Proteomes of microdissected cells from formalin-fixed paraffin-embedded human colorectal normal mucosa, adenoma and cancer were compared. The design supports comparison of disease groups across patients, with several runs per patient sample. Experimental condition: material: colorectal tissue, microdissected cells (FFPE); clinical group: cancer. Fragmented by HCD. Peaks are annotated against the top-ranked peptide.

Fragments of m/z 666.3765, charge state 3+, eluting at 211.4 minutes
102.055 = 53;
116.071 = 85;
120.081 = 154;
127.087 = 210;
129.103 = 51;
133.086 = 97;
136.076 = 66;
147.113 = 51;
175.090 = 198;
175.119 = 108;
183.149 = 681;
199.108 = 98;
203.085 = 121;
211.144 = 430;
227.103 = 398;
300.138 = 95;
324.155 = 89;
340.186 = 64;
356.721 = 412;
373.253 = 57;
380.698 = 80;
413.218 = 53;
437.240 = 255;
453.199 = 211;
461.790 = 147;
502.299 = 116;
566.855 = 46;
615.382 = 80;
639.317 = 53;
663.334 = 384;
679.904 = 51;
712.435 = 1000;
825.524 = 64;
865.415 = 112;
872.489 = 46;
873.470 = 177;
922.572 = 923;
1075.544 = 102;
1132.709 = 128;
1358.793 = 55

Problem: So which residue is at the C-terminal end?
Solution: Arginine (R)

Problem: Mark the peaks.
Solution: 175.119 [y1]; 373.253 [y3]; 502.299 [y4]; 615.382 [y5]; 712.435 [y6]; 356.721 [y6++]; 825.524 [y7]; 922.572 [y8]; 461.790 [y8++]; 1132.709 [y10]; 566.855 [y10++]; 1358.793 [y12]; 679.904 [y12++]; 203.085 [b2]; 300.138 [b3]; 413.218 [b4]; 639.317 [b6]; 865.415 [b8]; 1075.544 [b10]; 175.090 [a2]; 183.149 [int(PL-CO)]; 199.108 [int(PE-CO)]; 211.144 [int(PL)]; 227.103 [int(PE)]; 324.155 [int(PEP)]; 340.186 [int(LPE)]; 437.240 [int(PLPE)]; 453.199 [int(PEPE)]; 663.334 [int(PLPEPE)]; 102.055 [immonium E]

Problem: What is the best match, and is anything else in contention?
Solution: AMPLPEPEPLPLPLEVVR
Confidence: high
Could also be: nothing close